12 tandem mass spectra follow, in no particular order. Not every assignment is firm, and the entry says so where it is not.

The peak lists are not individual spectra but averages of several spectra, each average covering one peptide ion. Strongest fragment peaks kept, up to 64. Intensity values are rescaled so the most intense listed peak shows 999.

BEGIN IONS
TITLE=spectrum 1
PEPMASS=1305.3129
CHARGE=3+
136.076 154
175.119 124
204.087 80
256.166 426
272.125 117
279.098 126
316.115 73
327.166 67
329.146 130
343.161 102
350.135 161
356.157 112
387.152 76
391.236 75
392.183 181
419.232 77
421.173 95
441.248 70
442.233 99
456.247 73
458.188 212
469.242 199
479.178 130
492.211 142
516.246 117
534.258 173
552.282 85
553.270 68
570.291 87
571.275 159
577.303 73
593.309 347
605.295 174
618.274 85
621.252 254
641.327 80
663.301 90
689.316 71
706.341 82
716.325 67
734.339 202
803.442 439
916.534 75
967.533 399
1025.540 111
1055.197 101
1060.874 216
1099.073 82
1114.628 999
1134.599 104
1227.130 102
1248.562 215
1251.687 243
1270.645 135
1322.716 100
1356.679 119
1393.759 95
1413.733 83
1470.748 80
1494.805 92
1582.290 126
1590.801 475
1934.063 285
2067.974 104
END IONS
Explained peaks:
175.119: y1+
593.309: y5+
803.442: y7+
916.534: y8+
1114.628: y10+
1251.687: y11+
1322.716: y12+
1393.759: y13+
1494.805: y14+
1934.063: y18+
967.533: y18++
1227.130: y23++
1270.645: y24++
1356.679: y26++
1590.801: y31++
256.166: b3+
419.232: b4+
534.258: b5+
605.295: b6+
734.339: b7+
1582.290: y31-NH3++
516.246: b5-H2O+
716.325: b7-H2O+
391.236: a4+
577.303: a6+
706.341: a7+
279.098: internal YD
316.115: internal DAE
327.166: internal PTQ
350.135: internal YDA
356.157: internal PGSN
392.183: internal IYD
469.242: internal PGSNL
479.178: internal YDAE
570.291: internal PGSNLT
136.076: Y immonium
Shortlist: {"AAIYDAEPGSNLTASGEAFDPTQLTAAHPTLPIPSYAR": "high, 90%"}
Share of listed intensity explained: 68%
Bonds covered: 18 of 37
Species: Escherichia coli

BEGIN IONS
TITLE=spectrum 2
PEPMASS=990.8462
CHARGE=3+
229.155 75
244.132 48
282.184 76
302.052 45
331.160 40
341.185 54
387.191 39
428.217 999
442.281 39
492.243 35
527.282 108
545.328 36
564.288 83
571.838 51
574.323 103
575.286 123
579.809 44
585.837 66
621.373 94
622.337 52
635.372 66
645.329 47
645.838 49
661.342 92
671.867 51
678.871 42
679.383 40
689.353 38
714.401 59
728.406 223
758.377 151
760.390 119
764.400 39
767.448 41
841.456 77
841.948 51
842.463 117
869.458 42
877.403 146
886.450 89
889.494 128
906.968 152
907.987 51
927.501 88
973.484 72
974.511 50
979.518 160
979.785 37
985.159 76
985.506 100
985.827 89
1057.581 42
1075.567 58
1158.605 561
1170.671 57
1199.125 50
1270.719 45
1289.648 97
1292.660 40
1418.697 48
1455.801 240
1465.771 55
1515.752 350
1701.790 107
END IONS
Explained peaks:
574.323: y5+
689.353: y6+
760.390: y7+
974.511: y9+
1158.605: y11+
579.809: y11++
1289.648: y12+
645.329: y12++
1418.697: y13+
1515.752: y14+
758.377: y14++
1701.790: y16+
545.328: b5+
889.494: b8+
1057.581: b10+
1170.671: b11+
585.837: b11++
635.372: b12++
1455.801: b14+
728.406: b14++
841.456: b16++
906.968: b17++
1199.125: b23++
387.191: y3-NH3+
282.184: internal PAI
428.217: internal VAQE
645.838: y12++ 13C
841.948: b16++ 13C
Shortlist: {"AGIFRSEKPAIVGEPEMPSTIADVAQEK": "high, 90%"}
Share of listed intensity explained: 62%
Bonds covered: 13 of 27
Species: Escherichia coli

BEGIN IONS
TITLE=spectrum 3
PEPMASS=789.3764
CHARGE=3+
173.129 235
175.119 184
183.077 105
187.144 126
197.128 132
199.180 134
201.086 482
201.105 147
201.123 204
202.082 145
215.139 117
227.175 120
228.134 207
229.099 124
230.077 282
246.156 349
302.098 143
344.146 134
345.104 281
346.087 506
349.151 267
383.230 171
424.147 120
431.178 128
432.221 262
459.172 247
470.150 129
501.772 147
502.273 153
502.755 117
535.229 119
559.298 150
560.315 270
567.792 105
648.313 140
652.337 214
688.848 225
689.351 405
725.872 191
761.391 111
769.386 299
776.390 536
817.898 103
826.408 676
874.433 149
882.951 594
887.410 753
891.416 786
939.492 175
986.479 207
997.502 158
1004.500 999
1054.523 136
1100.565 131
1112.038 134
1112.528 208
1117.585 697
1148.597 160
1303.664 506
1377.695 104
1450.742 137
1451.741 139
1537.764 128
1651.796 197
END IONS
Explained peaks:
175.119: y1+
246.156: y2+
432.221: y4+
560.315: y5+
689.351: y6+
776.390: y7+
891.416: y8+
1004.500: y9+
502.755: y9++
1117.585: y10+
559.298: y10++
1303.664: y11+
652.337: y11++
1450.742: y12+
725.872: y12++
1537.764: y13+
769.386: y13++
997.502: y17++
1112.528: y19++
1100.565: y10-NH3+
817.898: y14-H2O++
874.433: y15-H2O++
470.150: b5-H2O+
183.077: internal EA-H2O
199.180: internal LL-CO
201.086: internal EA
227.175: internal LL
302.098: internal AN[Deamidated]D
344.146: internal DDL
346.087: internal N[Deamidated]DD
459.172: internal N[Deamidated]DDL
1451.741: y12+ 13C
Shortlist: {"AAN[Deamidated]DDLLN[Deamidated]SFWLLDSEKGEAR": "very high, 99%"}
Share of listed intensity explained: 57%
Bonds covered: 14 of 20
Species: Escherichia coli

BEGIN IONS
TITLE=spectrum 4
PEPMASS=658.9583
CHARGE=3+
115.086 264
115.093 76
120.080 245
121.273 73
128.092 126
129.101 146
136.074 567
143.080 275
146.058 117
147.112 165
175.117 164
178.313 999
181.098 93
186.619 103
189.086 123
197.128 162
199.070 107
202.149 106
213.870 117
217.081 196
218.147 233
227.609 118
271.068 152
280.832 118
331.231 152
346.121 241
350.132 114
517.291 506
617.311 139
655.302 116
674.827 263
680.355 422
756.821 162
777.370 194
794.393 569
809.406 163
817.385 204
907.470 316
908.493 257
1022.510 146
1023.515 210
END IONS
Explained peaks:
147.112: y1+
218.147: y2+
331.231: y3+
517.291: y5+
680.355: y6+
143.080: b2+
129.101: y1-H2O+
777.370: y7-H2O+
115.086: a2+
346.121: internal SEE
350.132: internal YGE
136.074: Y immonium
Shortlist: {"AASEEYN[Deamidated]WDLDYGEIAK": "very high, 99%"}
Share of listed intensity explained: 36%
Bonds covered: 6 of 16

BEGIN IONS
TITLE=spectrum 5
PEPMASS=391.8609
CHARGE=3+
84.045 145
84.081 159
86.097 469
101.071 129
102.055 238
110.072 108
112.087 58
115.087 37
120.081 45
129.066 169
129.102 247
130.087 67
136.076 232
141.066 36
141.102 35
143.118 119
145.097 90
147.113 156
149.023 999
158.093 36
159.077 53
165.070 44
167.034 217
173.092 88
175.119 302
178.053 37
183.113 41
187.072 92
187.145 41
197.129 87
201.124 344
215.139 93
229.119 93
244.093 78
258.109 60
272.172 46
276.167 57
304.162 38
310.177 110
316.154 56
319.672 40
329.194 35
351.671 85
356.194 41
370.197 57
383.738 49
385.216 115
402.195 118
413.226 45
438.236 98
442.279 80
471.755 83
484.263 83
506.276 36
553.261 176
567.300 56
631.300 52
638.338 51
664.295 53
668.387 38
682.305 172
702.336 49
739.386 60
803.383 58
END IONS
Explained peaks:
175.119: y1+
276.167: y2+
413.226: y3+
484.263: y4+
631.300: y5+
316.154: y5++
702.336: y6+
351.671: y6++
803.383: y7+
402.195: y7++
129.066: b2+
258.109: b3+
158.093: y1-NH3+
567.300: y5-CH4SO+
638.338: y6-CH4SO+
319.672: y6-CH4SO++
739.386: y7-CH4SO+
370.197: y7-CH4SO++
101.071: a2+
84.045: E-H2O immonium
86.097: L/I immonium
102.055: E immonium
110.072: H immonium
112.087: R-NH3 immonium
Shortlist: {"AGEITAM[Oxidation]AHTR": "very high, 99%"}
Share of listed intensity explained: 35%
Bonds covered: 9 of 10
Species: Escherichia coli

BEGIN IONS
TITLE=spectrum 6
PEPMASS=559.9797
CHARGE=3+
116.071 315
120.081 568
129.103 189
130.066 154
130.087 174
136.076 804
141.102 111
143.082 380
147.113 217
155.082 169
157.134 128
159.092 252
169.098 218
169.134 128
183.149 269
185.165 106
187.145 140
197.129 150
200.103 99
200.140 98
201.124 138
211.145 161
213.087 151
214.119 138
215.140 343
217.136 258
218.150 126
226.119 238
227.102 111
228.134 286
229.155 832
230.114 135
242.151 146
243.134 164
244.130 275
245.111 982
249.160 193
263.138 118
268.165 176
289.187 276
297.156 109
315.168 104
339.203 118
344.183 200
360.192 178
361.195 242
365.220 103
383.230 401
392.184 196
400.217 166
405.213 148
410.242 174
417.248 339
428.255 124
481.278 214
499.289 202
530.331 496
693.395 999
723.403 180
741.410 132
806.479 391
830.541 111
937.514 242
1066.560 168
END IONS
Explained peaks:
147.113: y1+
218.150: y2+
289.187: y3+
417.248: y4+
530.331: y5+
693.395: y6+
806.479: y7+
937.514: y8+
1066.560: y9+
143.082: b2+
214.119: b3+
315.168: b4+
428.255: b5+
499.289: b6+
741.410: b8+
129.103: y1-H2O+
130.087: y1-NH3+
200.140: y2-H2O+
201.124: y2-NH3+
400.217: y4-NH3+
297.156: b4-H2O+
410.242: b5-H2O+
481.278: b6-H2O+
723.403: b8-H2O+
187.145: internal TL-CO
197.129: internal TL-H2O
200.103: internal QA
215.140: internal TL
226.119: internal AAT-H2O
242.151: internal IQ
243.134: internal LE
244.130: internal AAT
405.213: internal YIQ
136.076: Y immonium
Shortlist: {"AAATLALEMLYIQAAK": "very high, 99%"}
Share of listed intensity explained: 53%
Bonds covered: 14 of 15
Species: Escherichia coli

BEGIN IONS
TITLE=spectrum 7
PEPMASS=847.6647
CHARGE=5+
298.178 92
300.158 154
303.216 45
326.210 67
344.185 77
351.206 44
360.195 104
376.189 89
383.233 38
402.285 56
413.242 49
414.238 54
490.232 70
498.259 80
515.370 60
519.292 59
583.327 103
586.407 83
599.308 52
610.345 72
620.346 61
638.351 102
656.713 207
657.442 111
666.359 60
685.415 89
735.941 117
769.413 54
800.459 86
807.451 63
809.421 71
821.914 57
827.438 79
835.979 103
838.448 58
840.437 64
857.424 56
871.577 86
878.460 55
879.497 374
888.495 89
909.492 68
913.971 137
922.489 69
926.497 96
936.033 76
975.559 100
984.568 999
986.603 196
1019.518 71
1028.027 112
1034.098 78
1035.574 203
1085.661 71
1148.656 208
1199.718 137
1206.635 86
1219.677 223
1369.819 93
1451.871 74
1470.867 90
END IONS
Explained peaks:
303.216: y2+
402.285: y3+
515.370: y4+
586.407: y5+
657.442: y6+
871.577: y8+
986.603: y9+
1085.661: y10+
1199.718: y11+
1369.819: y13+
685.415: y13++
1470.867: y14+
735.941: y14++
800.459: y15++
835.979: y16++
879.497: y17++
936.033: y18++
984.568: y19++
656.713: y19+++
1034.098: y20++
300.158: b3+
413.242: b4+
888.495: b8+
1035.574: b9+
1148.656: b10+
1219.677: b11+
610.345: b11++
840.437: b15++
913.971: b16++
1028.027: b18++
975.559: y19-H2O++
1019.518: b18-NH3++
298.178: internal PIS
376.189: internal FLD
490.232: internal NFLD
498.259: internal PISAE
599.308: internal PISAET
Shortlist: {"ADLLPHLQFLASQMNFLDIVPISAETGLNVDTIAAIVRK": "very high, 99%"}
Share of listed intensity explained: 75%
Bonds covered: 26 of 38
Species: Escherichia coli

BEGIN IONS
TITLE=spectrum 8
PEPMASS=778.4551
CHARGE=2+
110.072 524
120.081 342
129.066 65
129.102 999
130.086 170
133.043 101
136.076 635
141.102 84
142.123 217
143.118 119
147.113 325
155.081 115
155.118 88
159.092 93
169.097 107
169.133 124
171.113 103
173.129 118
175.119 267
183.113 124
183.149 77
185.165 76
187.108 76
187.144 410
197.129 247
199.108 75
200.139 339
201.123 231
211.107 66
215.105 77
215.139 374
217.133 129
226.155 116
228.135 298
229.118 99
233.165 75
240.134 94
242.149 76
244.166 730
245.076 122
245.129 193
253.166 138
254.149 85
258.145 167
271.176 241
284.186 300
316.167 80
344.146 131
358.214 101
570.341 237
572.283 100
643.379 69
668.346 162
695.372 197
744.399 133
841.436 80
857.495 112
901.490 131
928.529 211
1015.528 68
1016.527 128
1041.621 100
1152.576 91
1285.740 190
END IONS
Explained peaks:
147.113: y1+
244.166: y2+
744.399: y7+
857.495: y8+
928.529: y9+
1041.621: y10+
1285.740: y12+
643.379: y12++
200.139: b2+
271.176: b3+
129.102: y1-H2O+
130.086: y1-NH3+
226.155: y2-H2O+
183.113: b2-NH3+
253.166: b3-H2O+
254.149: b3-NH3+
316.167: internal APF
358.214: internal PFI
120.081: F immonium
Shortlist: {"AKAPFIALNMAAIPK": "very high, 99%"}
Share of listed intensity explained: 39%
Bonds covered: 8 of 14
Species: Escherichia coli

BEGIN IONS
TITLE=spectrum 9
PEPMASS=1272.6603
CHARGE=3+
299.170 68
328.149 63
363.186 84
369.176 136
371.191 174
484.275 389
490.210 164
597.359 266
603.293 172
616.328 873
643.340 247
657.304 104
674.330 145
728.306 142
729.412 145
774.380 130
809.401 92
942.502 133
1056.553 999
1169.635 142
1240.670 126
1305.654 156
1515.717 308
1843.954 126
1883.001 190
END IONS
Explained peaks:
363.186: y3+
616.328: y6+
729.412: y7+
1056.553: y10+
1169.635: y11+
1240.670: y12+
1843.954: y17+
484.275: b5+
597.359: b6+
328.149: internal PTE
369.176: internal PGVD
Shortlist: {"AIIDAILNGSLDNAETFTLPMFN[Deamidated]LAIPTELPGVDTK": "low, 60%", "AIIDAILN[Deamidated]GSLDNAETFTLPMFNLAIPTELPGVDTK": "very low, 25%"}
These differ only in where the modification sits.
Species: Escherichia coli

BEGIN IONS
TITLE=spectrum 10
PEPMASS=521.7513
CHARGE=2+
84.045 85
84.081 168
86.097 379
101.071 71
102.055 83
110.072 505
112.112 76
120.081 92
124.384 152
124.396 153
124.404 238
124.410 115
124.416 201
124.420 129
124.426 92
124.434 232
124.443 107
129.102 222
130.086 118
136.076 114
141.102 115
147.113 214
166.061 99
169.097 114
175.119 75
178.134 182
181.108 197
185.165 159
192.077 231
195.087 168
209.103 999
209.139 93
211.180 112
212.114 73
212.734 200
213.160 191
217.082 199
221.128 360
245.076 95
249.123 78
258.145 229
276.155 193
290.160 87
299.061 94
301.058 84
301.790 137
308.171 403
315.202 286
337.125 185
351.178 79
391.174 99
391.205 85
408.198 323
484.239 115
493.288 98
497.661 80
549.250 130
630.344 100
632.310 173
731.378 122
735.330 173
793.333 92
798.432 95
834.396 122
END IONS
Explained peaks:
147.113: y1+
276.155: y2+
549.250: y5+
735.330: y6+
834.396: y7+
209.103: b2+
308.171: b3+
129.102: y1-H2O+
130.086: y1-NH3+
258.145: y2-H2O+
290.160: b3-H2O+
181.108: a2+
84.045: E-H2O immonium
84.081: K-NH3 immonium
102.055: E immonium
110.072: H immonium
Shortlist: {"AHVWSADEK": "very high, 99%"}
Share of listed intensity explained: 36%
Bonds covered: 5 of 8
Species: Escherichia coli

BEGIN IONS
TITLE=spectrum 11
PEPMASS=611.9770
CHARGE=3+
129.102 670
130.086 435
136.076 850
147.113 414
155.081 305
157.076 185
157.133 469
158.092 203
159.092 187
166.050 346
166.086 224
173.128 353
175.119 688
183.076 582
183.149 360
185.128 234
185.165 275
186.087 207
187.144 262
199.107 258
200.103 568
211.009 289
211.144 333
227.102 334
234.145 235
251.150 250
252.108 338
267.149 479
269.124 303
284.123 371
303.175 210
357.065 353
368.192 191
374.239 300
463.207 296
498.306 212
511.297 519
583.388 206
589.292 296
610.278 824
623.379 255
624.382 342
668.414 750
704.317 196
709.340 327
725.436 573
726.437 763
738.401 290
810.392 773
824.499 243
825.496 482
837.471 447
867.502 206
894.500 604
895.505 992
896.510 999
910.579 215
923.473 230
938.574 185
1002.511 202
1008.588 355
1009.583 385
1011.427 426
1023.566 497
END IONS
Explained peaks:
175.119: y1+
303.175: y3+
463.207: y4+
610.278: y5+
709.340: y6+
810.392: y7+
923.473: y8+
185.128: b2+
158.092: y1-NH3+
1002.511: y9-H2O+
157.133: a2+
Shortlist: {"ALSQVAN[Deamidated]EPITVFC[Carbamidomethyl]AGR": "very high, 99%"}
Share of listed intensity explained: 18%
Bonds covered: 8 of 16
Species: Escherichia coli

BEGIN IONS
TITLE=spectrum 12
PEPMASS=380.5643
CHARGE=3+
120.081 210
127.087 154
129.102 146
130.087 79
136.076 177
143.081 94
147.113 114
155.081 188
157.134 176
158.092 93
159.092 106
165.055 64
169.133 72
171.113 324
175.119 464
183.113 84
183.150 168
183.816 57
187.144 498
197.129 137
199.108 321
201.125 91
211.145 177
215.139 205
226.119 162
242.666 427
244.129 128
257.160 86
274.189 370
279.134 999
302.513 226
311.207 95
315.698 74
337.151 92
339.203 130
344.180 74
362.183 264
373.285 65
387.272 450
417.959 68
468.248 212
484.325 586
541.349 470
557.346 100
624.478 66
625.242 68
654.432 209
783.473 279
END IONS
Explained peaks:
175.119: y1+
274.189: y2+
387.272: y3+
484.325: y4+
242.666: y4++
541.349: y5+
654.432: y6+
783.473: y7+
143.081: b2+
244.129: b3+
158.092: y1-NH3+
257.160: y2-NH3+
226.119: b3-H2O+
339.203: b4-H2O+
468.248: b5-H2O+
127.087: internal GP-CO
155.081: internal GP
171.113: internal LG
183.150: internal PL-CO
187.144: internal TI-CO
197.129: internal TI-H2O
211.145: internal PL
215.139: internal TI
344.180: internal TIE
Shortlist: {"AATIELGPLVR": "very high, 99%"}
Share of listed intensity explained: 61%
Bonds covered: 9 of 10
Species: Escherichia coli

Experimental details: The sample material stems from Escherichia coli. The peptide ions were fragmented by HCD.